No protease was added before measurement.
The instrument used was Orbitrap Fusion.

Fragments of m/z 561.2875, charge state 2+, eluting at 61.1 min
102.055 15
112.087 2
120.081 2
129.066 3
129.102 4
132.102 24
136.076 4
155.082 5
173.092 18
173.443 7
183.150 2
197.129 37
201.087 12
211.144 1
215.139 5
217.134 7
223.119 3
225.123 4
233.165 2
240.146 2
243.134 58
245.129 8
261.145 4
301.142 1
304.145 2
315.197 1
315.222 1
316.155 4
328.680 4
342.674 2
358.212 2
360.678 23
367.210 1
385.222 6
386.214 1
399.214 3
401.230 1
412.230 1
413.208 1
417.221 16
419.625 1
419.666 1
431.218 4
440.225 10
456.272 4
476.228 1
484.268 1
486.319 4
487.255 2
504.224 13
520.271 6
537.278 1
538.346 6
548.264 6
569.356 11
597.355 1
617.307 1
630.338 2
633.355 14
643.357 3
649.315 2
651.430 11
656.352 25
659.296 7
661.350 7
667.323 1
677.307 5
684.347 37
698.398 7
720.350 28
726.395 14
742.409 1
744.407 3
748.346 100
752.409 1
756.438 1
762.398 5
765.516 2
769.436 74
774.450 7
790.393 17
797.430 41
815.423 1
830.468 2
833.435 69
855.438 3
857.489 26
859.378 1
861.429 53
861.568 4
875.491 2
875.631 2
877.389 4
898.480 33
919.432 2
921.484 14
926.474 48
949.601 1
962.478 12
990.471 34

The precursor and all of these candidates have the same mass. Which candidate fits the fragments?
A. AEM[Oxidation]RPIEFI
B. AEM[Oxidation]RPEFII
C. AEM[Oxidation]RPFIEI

C = AEM[Oxidation]RPFIEI. Series b and y, matched ions: 7 for A, 8 for B and 11 for C.

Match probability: 99%
Marked peaks: immonium E 102.055 | immonium R-NH3 112.087 | immonium F 120.081 | y(1) 132.102 | a(2) 173.092 | b(2) 201.087 | y(2)-H2O 243.134 | y(2) 261.145 | b(5)++ 301.142 | internal-PFI 358.212 | internal-RPF 401.230 | b(7)++ 431.218 | b(4)-CH4SO 440.225 | a(4) 476.228 | internal-PFIE 487.255 | b(4) 504.224 | b(5)-CH4SO 537.278 | internal-M[Oxidation]RPF 548.264 | b(6)-CH4SO 684.347 | a(6) 720.350 | b(6) 748.346 | y(6)-H2O 756.438 | y(6) 774.450 | b(7)-CH4SO 797.430 | a(7) 833.435 | y(7)-CH4SO 857.489 | b(7) 861.429 | y(7) 921.484 | b(8)-CH4SO 926.474 | a(8) 962.478 | b(8) 990.471